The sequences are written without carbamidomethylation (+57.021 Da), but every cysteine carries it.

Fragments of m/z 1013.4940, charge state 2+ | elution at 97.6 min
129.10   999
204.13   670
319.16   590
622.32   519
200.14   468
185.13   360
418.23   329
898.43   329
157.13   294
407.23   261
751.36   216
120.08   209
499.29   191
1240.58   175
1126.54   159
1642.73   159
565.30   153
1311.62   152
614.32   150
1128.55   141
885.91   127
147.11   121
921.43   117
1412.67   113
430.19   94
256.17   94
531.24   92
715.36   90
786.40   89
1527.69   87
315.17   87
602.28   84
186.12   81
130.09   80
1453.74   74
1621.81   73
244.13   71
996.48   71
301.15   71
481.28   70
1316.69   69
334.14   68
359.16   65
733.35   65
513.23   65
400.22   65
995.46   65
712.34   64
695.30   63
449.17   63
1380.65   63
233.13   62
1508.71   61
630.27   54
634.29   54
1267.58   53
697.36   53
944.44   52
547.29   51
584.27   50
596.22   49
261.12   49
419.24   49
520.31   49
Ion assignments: 147.11 -> y1 +K; 204.13 -> y2 +G; 319.16 -> y3 +D; 418.23 -> y4 +V; 565.30 -> y5 +F; 622.32 -> y6 +G; 751.36 -> y7 +E; 898.43 -> y8 +F; 1126.54 -> y10 +ID; 1240.58 -> y11 +N; 1311.62 -> y12 +A; 1412.67 -> y13 +T; 1527.69 -> y14 +D; 1642.73 -> y15 +D; 885.91 -> y16^2 +K; 921.43 -> y17^2 +A; 185.13 -> b2 +AL; 256.17 -> b3 +A; 499.29 -> b5 +KD; 614.32 -> b6 +D; 715.36 -> b7 +T; 786.40 -> b8 +A; 1128.55 -> b11 +NID; 129.10 -> y1-H2O; 130.09 -> y1-NH3; 186.12 -> y2-H2O; 301.15 -> y3-H2O; 400.22 -> y4-H2O; 547.29 -> y5-H2O; 733.35 -> y7-H2O; 481.28 -> b5-H2O; 697.36 -> b7-H2O; 157.13 -> a2; 200.14 -> int(AK); 244.13 -> int(KD); 315.17 -> int(AKD); 334.14 -> int(FEG); 359.16 -> int(KDD); 430.19 -> int(AKDD); 449.17 -> int(DFEG); 120.08 -> imm(F)
Peptide call: ALAKDDTANIDFEGFVDGK (99%)
Modified residues: none
Elemental formula: C89H136N22O32
Precursor mass error: +2.1 ppm
Intensity explained: 83%
Cleavages seen: 16 of 18
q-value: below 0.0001
Neutral mass: 2024.973 Da
Order not shown by the fragments: A1-L2, I10-D11

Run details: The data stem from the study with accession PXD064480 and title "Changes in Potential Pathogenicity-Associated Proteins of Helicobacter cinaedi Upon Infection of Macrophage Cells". Sample species: Helicobacter cinaedi CCUG 18818 = ATCC BAA-847. Recorded for this sample: strain: ATCC BAA-847. The proteins had been digested by trypsin. The data come from Q Exactive HF.